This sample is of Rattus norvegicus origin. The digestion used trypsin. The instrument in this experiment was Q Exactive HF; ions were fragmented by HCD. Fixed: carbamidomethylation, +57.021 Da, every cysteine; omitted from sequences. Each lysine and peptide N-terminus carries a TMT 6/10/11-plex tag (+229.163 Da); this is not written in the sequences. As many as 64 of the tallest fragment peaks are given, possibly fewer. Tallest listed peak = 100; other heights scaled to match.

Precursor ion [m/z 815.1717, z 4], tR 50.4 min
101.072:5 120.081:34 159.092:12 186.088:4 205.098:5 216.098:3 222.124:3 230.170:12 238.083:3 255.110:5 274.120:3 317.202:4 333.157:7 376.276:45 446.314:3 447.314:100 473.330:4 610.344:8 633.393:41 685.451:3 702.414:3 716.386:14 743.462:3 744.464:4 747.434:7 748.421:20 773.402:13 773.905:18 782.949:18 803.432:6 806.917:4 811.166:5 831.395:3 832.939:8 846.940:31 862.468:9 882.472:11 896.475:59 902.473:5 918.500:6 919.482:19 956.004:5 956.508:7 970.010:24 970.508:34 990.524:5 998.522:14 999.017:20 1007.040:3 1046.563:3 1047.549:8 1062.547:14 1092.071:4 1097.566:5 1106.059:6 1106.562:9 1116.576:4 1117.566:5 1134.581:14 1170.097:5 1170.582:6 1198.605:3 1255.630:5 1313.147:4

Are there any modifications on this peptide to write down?
Yes, it has deamidation on N23.

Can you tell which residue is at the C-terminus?
Lysine (K).

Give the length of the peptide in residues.
Residues: 26.

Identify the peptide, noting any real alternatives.
SGPFGQIFRPDNFVFGQSGAGNN[Deamidated]WAK (0.95)

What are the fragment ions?
447.314 y2, 896.475 b14^2, 376.276 y1, 633.393 y3, 970.508 b15^2 M+1, 120.081 immonium F, 846.940 b13^2, 970.010 b15^2, 999.017 b16^2 M+1, 748.421 y4, 919.482 y6, 773.905 b12^2 M+1, 716.386 b11^2, 1062.547 b17^2, 998.522 b16^2, 1134.581 y9, 773.402 b12^2, 230.170 tag ion, 159.092 immonium W, 862.468 y5, 1106.562 b18^2 M+1, 1047.549 y8, 610.344 b9^2, 333.157 int(FGQ), 803.432 b6, 1106.059 b18^2, 205.098 int(FG), 990.524 y7, 1170.097 b20^2, 1117.566 y9-NH3, 1255.630 b22^2, 101.072 immonium Q, 902.473 y6-NH3, 1097.566 b18-NH3^2, 186.088 int(GQ), 1116.576 y9-H2O, 317.202 b1, 1313.147 b23^2, 216.098 int(QS), 1198.605 b21^2, 1046.563 b8-NH3

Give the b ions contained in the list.
b1, b6, b9, b11, b12, b13, b14, b15, b16, b17, b18, b20, b21, b22 and b23.